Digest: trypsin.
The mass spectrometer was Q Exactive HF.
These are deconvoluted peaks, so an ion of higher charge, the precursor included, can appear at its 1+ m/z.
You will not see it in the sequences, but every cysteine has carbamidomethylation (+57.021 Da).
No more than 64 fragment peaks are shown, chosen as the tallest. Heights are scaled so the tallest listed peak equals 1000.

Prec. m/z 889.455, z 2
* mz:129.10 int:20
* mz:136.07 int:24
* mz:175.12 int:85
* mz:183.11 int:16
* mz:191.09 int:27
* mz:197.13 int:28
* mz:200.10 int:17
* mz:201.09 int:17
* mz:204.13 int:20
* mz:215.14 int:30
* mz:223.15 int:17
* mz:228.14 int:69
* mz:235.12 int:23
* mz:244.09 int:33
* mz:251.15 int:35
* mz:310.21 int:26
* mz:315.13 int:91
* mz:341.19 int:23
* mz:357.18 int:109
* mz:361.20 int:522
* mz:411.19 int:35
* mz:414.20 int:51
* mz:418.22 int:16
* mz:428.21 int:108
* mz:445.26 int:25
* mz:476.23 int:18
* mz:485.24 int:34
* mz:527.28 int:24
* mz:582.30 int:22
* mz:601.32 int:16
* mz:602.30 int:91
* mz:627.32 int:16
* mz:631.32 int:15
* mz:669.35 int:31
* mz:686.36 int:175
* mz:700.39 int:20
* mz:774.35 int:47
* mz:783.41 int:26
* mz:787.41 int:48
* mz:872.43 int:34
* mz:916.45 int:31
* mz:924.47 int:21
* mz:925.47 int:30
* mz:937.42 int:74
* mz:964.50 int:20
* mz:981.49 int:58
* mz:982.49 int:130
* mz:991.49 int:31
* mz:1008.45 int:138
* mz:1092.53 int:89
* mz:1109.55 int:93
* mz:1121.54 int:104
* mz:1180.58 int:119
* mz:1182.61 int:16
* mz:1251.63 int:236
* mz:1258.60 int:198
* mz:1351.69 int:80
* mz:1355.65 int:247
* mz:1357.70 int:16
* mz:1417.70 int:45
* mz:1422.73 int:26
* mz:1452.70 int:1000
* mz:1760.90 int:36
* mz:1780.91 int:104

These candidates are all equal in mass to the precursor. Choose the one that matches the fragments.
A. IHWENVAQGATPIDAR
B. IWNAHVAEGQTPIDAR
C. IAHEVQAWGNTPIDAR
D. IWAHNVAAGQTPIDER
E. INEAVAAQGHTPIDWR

E. A count of matched b and y ions gives 3 for A, 2 for B, 2 for C, 1 for D and 18 for E.

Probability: 99%
Assignments: 175.12 (y1) | 228.14 (b2) | 315.13 (NEA internal) | 357.18 (b3) | 361.20 (y2) | 411.19 (b4-NH3) | 414.20 (NEAV internal) | 428.21 (b4) | 476.23 (y3) | 527.28 (b5) | 669.35 (b7) | 686.36 (y5) | 787.41 (y6) | 924.47 (y7) | 981.49 (y8) | 991.49 (b10) | 1092.53 (b11) | 1109.55 (y9) | 1180.58 (y10) | 1251.63 (y11) | 1417.70 (b14)